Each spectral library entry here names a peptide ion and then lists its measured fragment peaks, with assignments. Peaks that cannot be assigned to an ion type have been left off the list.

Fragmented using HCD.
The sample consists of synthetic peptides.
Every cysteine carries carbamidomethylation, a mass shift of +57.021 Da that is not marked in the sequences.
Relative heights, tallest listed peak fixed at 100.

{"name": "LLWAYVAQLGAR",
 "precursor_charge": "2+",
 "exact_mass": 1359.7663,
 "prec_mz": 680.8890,
 "moz": [877.4886,948.5223,159.0914,615.3551,714.4234,1134.6035,199.1799,227.1746,258.1217,413.2552,544.3124,484.2880,230.1279,371.2071,303.1775,421.1865,136.0750,175.1182,416.2614,559.2871,647.3538,235.1051,263.1404,246.1588],
 "y": [100,82,64,61,54,51,35,21,20,16,15,14,12,12,10,10,9,7,6,5,5,5,3,3],
 "label": ["y8","y9","imm(W)","y6","y7","y10","a2","b2","WA internal","b3","y5","b4","WA-CO internal","LWA internal","y3","WAY internal","imm(Y)","y1","y4","y10-NH3^2","b5","AY internal","YV internal","y2"]}
P(correct): 0.99

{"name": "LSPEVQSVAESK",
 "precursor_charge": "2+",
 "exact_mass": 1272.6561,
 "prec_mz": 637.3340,
 "moz": [537.2759,227.1019,847.4496,1073.5481,976.4897,234.1442,620.3221,748.3854,434.2219,173.1283,201.1227,199.1075,326.1703,731.3568,528.2714,454.2286,528.7667,580.7911,129.1013,541.2586,147.1122,533.2919,314.1323,730.3710,216.1337,363.1820,345.1772,185.0922,640.3304,1160.5883,958.4745,413.2023,157.0965,130.0854,298.1764,102.0544],
 "y": [100,34,32,21,18,16,16,14,14,13,13,13,13,12,7,7,7,6,5,4,4,4,4,3,3,3,3,3,3,3,2,2,2,2,2,2],
 "label": ["y10^2","PE internal","y8","y10","y9","y2","y6","y7","y4","a2","b2","PE-CO internal","PEV internal","y7-NH3","y10-H2O^2","PEVQ internal","y10-NH3^2","y11^2","y1-H2O","PEVQS internal","y1","y5","SPE internal","y7-H2O","y2-H2O","y3","y3-H2O","SP internal","PEVQSV internal","y11","y9-H2O","SPEV internal","SP-CO internal","y1-NH3","b3","imm(E)"]}
P(correct): 0.99

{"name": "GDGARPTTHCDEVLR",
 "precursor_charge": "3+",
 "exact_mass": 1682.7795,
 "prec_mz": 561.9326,
 "moz": [556.2614,756.3672,791.3699,555.9291,504.9168,447.2141,504.5835,631.3405,464.7187,527.2285,584.7435,110.0712,516.3133,396.1893,438.2094,649.2642,755.3417,614.2928,175.1183,698.7993,727.8617,738.3474,747.8625,893.4198,173.0550],
 "y": [100,58,57,45,44,36,34,28,27,21,15,14,11,11,10,10,9,9,9,8,8,7,7,7,7],
 "label": ["prec-NH3^3","b8","y6","prec-H2O^3","y13^3 M+1","b9^2","y13^3","y5","y7^2","b10^2","b11^2","imm(H)","y4","y6^2","b9-H2O^2","b12^2","b14^2","y10^2","y1","b13^2","y12^2","b8-H2O","y13-NH3^2","b9","b2"]}
P(correct): 0.99

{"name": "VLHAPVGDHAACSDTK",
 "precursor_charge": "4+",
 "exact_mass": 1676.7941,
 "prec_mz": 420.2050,
 "moz": [248.1597,531.2175,251.1495,350.2194,110.0711,665.2974,681.2858,629.2784,527.2493,322.1865,209.1029,664.7976,129.1020,445.1938,752.3224,489.5546,147.1124,610.2479,526.9149,310.1138,581.2527,518.3086,489.2200,580.7507,534.7818,259.6573,230.1491,522.7129,450.2161,499.2639,130.0861,381.1485,522.2112,223.1543,185.1647,463.7446,577.2729,656.2935,181.1081,133.0429,620.7704,655.7906],
 "y": [100,60,45,42,41,35,30,29,29,27,26,25,24,22,21,20,19,16,16,16,15,15,15,15,13,13,13,13,12,11,10,10,10,9,8,8,8,7,6,6,5,5],
 "label": ["y2","y10^2","LH internal","b3","imm(H)","y13^2 M+1","y6","y12^2","y15^3 M+1","LHA internal","HA internal","y13^2","y1-H2O","y8^2","y7","y14^3 M+1","y1","y5","y15^3","GDH internal","y11^2 M+1","b5","y14^3","y11^2","b11^2","b5^2","y2-H2O","y10-H2O^2 M+1","y4","b10^2","y1-NH3","GDHA internal","y10-H2O^2","LH-CO internal","a2","b9^2","PVGDHA internal","y13-H2O^2 M+1","HA-CO internal","imm(C(cam))","y12-NH3^2","y13-H2O^2"]}
P(correct): 0.99

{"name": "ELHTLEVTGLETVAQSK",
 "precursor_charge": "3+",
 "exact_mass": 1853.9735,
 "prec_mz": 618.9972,
 "moz": [110.0709,433.2376,633.3529,234.1441,762.4013,129.1018,723.3674,147.1124,481.2404,463.2298,532.3059,980.4939,345.1780,130.0858,905.4672,215.1372,102.0543,744.3856,380.1910,705.3568,594.3231,932.5092,401.2036,576.3130,962.4945],
 "y": [100,96,81,63,62,59,54,52,50,46,45,42,41,37,35,35,32,32,31,30,29,25,23,23,22],
 "label": ["imm(H)","y4","y6","y2","y7","y1-H2O","b6","y1","b4","b4-H2O","y5","b9","y3-NH3","y1-NH3","b8-H2O","a2","a1","y7-H2O","b3","b6-H2O","b5","y9","TGLE internal","b5-H2O","b9-H2O"]}
P(correct): 0.99

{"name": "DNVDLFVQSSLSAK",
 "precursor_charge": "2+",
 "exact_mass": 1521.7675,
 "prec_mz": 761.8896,
 "moz": [230.0765,966.5229,819.4550,1194.6332,720.3869,444.1718,592.3311,1079.6083,305.1808,329.1434,427.1445,703.3608,212.0662,202.0813,505.2943,213.0495,418.2647,376.1867,147.1123,704.3273,312.1189,702.3760,218.1490,1293.7046,120.0806,426.1624,687.2949,229.1180,201.1224,1176.6143,261.1603,130.0857,129.1017,328.1865,228.1330,301.1491,233.1631,187.1063,215.1016,311.1363,214.1168],
 "y": [100,65,51,49,35,24,24,19,17,17,15,13,13,13,10,9,9,9,8,7,7,6,5,5,5,5,5,5,5,4,4,4,4,4,3,3,3,3,3,2,2],
 "label": ["b2","y9","y8","y11","y7","b4","y6","y10","y3","b3","b4-NH3","y7-NH3","b2-H2O","a2","y5","b2-NH3","y4","DLF internal","y1","b6","b3-NH3","y7-H2O","y2","y12","imm(F)","b4-H2O","b6-NH3","DL internal","y2-NH3","y11-H2O","LF internal","y1-NH3","y1-H2O","VDL internal","VQ internal","a3","LF-CO internal","VD-CO internal","VD internal","b3-H2O","NV internal"]}
P(correct): 0.99